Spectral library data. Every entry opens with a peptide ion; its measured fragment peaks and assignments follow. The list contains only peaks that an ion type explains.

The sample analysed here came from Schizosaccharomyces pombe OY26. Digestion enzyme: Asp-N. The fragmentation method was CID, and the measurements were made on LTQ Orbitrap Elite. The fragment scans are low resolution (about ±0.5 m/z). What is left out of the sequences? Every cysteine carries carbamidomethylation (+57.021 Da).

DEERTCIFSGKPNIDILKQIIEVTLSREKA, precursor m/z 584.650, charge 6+
(590.4, 74) "y5"
(614.3, 999) "b5-NH3"
(694.1, 89) "y12++"
(791.3, 153) "b6"
(792.4, 72) "b6 13C"
(904.4, 87) "b7"
(905.4, 38) "b7 13C"
Confidence: confident, 99%